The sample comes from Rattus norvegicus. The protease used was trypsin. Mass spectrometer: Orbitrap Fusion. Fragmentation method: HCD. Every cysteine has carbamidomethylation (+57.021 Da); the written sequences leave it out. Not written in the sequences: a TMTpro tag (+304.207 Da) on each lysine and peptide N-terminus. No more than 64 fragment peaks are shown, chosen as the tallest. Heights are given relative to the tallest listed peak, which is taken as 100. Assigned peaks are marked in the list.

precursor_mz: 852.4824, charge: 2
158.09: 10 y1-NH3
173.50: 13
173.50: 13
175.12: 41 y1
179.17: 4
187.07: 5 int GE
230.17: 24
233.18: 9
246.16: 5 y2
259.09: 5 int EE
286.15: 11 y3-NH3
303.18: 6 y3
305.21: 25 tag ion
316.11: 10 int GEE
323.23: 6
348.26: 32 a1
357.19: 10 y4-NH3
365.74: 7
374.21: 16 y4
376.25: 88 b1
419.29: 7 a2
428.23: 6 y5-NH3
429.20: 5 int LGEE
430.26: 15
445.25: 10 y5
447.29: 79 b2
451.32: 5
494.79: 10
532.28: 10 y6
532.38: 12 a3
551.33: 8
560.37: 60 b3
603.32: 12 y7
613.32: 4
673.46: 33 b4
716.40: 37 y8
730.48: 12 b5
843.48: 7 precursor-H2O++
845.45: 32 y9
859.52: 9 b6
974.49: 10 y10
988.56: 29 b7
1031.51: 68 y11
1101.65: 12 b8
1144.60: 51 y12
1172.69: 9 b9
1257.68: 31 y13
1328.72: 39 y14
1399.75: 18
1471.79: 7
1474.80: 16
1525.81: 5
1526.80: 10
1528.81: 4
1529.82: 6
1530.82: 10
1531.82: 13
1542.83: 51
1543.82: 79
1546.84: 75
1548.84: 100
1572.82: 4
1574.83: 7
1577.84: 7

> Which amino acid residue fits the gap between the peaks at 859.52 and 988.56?
Observed difference: 129.04. Matching residue: glutamate (E). Residue mass: 129.04.

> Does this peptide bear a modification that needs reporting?
No, none to report.

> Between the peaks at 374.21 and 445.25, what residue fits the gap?
Taking the difference yields 71.04, in agreement with alanine (A), residue mass 71.04.

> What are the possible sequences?
1. AALLGEELASAAGAR 99%